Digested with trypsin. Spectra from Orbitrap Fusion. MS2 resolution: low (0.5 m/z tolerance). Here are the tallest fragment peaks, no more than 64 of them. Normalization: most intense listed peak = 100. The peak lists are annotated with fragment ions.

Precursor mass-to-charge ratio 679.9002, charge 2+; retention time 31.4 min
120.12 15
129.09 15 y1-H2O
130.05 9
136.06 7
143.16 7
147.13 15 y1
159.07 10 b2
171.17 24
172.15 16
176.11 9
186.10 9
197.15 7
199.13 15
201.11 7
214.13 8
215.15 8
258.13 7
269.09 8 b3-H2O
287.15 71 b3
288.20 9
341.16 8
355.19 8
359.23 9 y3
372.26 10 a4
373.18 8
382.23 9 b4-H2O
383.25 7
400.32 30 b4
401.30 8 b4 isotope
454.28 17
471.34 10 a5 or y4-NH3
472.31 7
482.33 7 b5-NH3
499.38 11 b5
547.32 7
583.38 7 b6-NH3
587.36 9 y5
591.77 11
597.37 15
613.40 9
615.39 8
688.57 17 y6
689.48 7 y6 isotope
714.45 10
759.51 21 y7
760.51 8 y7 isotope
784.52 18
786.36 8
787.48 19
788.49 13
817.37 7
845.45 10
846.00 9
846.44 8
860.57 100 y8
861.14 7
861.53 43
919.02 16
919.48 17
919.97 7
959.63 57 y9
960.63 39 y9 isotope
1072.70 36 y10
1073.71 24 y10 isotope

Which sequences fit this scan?
* TGQLVTATVELVK	firm, 99%

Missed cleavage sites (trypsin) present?
None were missed.

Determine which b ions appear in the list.
b2, b3, b4 and b5.

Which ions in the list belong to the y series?
y1, y3, y5, y6, y7, y8, y9 and y10.

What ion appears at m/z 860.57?
The signal at m/z 860.57 corresponds to y8, namely the last 8 residues (TATVELVK), charge 1+.